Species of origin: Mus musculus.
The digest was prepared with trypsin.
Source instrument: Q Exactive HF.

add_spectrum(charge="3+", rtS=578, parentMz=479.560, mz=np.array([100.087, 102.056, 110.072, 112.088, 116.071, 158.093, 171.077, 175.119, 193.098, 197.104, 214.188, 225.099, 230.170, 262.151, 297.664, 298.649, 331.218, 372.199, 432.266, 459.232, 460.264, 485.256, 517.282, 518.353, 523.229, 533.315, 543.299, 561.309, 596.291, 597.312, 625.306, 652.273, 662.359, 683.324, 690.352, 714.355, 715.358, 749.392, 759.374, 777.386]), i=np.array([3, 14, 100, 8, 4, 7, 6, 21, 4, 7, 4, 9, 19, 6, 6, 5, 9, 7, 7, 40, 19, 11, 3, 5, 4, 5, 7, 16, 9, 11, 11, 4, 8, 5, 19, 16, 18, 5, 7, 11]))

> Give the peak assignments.
175.119  y1 +R
523.229  y4 +SNM[Oxidation]
331.218  b1 +[TMT6plex]-T
460.264  b2 +E
561.309  b3 +T
690.352  b4 +E
777.386  b5 +S
158.093  y1-NH3
372.199  y3-CH4SO
459.232  y4-CH4SO
596.291  y5-CH4SO
683.324  y6-CH4SO
543.299  b3-H2O
759.374  b5-H2O
432.266  a2
533.315  a3
662.359  a4
749.392  a5
197.104  int SH-CO
225.099  int SH
102.056  E immonium
110.072  H immonium
112.088  R-NH3 immonium
230.170  intact tag

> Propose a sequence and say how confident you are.
[TMT6plex]-TETESHSNM[Oxidation]R (prob. 0.99)

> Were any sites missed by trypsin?
There are none.